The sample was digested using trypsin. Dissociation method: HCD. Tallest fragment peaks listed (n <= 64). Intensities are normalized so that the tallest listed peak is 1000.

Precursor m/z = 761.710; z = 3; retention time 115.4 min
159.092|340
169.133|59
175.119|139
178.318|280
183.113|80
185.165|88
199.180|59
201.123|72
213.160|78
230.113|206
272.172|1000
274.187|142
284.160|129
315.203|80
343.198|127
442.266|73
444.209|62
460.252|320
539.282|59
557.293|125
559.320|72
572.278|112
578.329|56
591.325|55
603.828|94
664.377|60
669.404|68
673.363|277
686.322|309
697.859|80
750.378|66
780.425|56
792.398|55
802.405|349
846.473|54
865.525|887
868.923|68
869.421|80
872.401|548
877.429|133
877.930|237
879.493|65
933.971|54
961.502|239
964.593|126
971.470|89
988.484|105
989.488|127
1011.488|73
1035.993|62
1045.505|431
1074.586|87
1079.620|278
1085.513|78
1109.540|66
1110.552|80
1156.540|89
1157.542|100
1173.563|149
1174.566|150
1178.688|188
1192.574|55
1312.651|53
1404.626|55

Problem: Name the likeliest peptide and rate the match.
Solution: VTTPVGPQVGDFNVWNANDPR, confident

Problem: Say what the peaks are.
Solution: immonium W at 159.09; y1 at 175.12; b2-H2O at 183.11; b2 at 201.12; y2 at 272.17; b3-H2O at 284.16; y5 at 572.28; internal PVGPQV at 578.33; y6 at 686.32; b8 at 780.43; y7 at 872.40; b9 at 879.49; y8 at 971.47; y9 at 1085.51; b13 at 1312.65; y12 at 1404.63

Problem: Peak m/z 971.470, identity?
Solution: Peak at m/z 971.470, assigned y8: the last 8 residues (VWNANDPR), charge 1+.